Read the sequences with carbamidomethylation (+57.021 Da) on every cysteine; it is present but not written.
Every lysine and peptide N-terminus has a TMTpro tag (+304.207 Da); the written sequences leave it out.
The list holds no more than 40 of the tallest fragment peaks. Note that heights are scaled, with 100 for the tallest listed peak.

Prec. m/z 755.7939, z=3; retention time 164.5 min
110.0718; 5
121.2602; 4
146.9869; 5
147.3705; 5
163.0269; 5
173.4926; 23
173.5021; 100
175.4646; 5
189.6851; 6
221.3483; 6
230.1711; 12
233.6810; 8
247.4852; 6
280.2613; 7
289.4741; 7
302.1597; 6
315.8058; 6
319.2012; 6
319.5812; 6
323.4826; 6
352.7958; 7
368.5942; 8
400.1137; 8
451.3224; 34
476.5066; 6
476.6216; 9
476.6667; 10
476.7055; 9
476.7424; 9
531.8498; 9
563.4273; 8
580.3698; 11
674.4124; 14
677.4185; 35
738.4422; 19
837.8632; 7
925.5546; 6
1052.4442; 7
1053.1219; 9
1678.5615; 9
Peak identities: y1 at 451.32, b4 2+ at 531.85, y2 at 580.37, b7 2+ at 674.41, y3 at 677.42, b8 2+ at 738.44
Match: KLPDGIDQLPEK (99%)
PTMs: only the fixed ones
Precursor error: +1.6 ppm
Matched intensity: 26%
Bond coverage: 6 of 11
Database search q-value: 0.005
Protein: MORC family CW-type zinc finger protein 3 (Morc3, F7BJB9)
Residues: 421-432

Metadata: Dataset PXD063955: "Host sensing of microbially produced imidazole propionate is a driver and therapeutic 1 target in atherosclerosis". The sample was prepared from Mus musculus. Cells lysed in 2% SDS/TCEP buffer with protease and phosphatase inhibitors, boiled, clarified; protein digested and analysed by LC-MS/MS on an Orbitrap Fusion, likely isobaric-labelled multiplexes with peptide fractions. enzyme=trypsin. Fragmentation: HCD; instrument: Orbitrap Fusion.